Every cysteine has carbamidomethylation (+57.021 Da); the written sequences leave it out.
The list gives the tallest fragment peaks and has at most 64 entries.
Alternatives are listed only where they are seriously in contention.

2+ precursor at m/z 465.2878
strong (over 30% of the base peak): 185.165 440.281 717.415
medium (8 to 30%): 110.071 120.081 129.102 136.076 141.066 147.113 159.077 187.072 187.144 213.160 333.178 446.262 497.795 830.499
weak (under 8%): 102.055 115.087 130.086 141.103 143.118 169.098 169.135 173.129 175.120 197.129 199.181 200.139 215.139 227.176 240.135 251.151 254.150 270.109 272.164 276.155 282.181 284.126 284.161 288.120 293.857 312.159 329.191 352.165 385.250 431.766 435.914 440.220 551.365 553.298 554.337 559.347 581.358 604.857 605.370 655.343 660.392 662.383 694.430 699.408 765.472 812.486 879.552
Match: VLGTILGEK, firm, 99%
PTMs: none
Formula: C42H76N10O13
Theoretical neutral mass: 928.5593 Da
Precursor mass error: +1.8 ppm
Labelled peaks: imm(E) at 102.055; y1-H2O at 129.102; y1-NH3 at 130.086; y1 at 147.113; a2 at 185.165; b2 at 213.160; y2 at 276.155; y3 at 333.178; y4 at 446.262; y5 at 559.347; y6 at 660.392; y7-H2O at 699.408; y7 at 717.415; y8-H2O at 812.486; y8 at 830.499

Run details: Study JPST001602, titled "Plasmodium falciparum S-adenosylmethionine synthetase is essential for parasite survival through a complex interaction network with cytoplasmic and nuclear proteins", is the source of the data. Sample details: organism: Plasmodium falciparum; strain: NF54; extract: streptavidin pull-down of biotinylated proteins; method: nanoLC-MS/MS Orbitrap Exploris 480 DDA positive mode. enzyme=trypsin. Fragmentation mode: HCD.